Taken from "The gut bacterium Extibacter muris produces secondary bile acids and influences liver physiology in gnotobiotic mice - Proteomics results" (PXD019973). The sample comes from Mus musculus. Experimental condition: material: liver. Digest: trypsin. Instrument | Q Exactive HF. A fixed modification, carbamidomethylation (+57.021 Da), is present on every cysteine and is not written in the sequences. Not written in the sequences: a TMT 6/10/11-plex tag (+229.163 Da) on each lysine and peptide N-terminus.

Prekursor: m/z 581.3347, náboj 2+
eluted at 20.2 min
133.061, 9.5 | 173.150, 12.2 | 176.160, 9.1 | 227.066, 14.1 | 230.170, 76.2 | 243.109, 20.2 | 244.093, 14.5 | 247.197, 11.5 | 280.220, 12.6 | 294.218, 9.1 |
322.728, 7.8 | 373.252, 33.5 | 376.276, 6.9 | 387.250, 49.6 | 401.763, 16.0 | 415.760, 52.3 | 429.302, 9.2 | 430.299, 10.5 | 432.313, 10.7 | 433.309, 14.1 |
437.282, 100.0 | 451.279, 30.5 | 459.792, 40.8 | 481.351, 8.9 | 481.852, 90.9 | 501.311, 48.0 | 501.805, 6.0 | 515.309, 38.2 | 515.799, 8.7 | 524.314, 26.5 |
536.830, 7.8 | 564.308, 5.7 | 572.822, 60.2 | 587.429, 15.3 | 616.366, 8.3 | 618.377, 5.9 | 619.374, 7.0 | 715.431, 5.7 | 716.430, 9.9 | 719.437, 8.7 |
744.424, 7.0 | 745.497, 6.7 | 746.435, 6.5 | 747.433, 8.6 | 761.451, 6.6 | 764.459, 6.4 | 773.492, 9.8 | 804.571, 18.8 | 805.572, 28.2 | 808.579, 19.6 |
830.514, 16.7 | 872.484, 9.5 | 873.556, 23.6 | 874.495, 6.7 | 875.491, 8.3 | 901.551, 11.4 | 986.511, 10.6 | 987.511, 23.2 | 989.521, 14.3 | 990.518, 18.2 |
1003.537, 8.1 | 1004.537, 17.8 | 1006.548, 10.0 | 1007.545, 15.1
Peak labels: 133.06 is y1, 587.43 is b1, 773.49 is b3, 830.51 is b4, 415.76 is b4++, 901.55 is b5, 451.28 is b5++, 515.31 is b6++, 243.11 is y2-H2O, 244.09 is y2-NH3, 745.50 is a3, 873.56 is a5, 572.82 is parent-NH3++, 230.17 is intact tag
Peptide candidates:
#1 KGEGAQN (95%)
PTMs: only the fixed ones; Formula: C43[13C]8H86N12[15N]2O16; Calculated monoisotopic mass: 1160.6555 Da; Error: -0.6 ppm; Bonds covered: 5 of 6; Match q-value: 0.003; Protein's organism: Mus musculus; Termini: one end was not made by the enzyme; Stretches of unproven order: G2-E3